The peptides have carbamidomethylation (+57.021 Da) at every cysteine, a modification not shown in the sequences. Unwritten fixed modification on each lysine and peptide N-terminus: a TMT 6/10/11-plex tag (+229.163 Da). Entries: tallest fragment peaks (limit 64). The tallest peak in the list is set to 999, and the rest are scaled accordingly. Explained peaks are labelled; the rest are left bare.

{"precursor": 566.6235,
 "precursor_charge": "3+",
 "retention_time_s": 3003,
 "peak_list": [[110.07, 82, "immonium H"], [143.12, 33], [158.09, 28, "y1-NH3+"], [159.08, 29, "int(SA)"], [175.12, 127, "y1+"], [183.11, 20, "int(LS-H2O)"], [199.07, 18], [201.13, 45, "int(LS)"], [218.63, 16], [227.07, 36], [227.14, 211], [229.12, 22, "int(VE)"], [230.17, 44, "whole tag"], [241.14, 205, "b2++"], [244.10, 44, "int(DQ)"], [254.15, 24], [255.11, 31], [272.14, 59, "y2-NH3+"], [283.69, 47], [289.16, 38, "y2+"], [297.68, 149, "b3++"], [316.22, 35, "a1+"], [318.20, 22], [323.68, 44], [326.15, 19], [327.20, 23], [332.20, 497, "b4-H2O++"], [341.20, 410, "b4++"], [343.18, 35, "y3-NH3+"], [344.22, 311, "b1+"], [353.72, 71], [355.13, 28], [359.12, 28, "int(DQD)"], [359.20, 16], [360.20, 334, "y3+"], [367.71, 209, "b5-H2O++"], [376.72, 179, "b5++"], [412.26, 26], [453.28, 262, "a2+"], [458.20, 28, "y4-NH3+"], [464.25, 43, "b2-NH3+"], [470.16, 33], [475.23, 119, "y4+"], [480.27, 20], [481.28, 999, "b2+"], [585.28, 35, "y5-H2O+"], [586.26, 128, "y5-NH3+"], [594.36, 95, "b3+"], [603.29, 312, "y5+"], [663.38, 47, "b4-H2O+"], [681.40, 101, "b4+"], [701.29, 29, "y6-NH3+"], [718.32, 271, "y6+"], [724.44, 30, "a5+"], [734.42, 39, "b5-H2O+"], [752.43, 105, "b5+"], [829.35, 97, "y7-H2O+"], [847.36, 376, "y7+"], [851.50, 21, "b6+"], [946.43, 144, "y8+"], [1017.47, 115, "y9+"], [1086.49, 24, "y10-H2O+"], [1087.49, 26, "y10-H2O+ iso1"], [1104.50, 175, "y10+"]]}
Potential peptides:
#1 NHLSAVEDQDANR (99%)
Elemental formula: C66[13C]4H113N22[15N]O26
Calculated mass: 1696.8332 Da
Share of listed intensity explained: 90%
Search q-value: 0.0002
Source protein: Translation initiation factor IF-2 (infB, Q24UI6)
Location: 32-44
Species: Desulfitobacterium hafniense
Stretches of unproven order: none

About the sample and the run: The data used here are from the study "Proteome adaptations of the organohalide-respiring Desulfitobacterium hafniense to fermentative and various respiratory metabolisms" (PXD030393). The sample analysed here came from Desulfitobacterium hafniense DCB-2. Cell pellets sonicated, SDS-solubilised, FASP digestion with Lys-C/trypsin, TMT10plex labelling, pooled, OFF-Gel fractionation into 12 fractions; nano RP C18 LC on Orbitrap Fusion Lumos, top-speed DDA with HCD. Sample details: strain: DCB-2; material: cells; extract: OFF-Gel peptide fraction; fraction: 01. Protease for the digest: trypsin. Instrument: Orbitrap Fusion Lumos, HCD.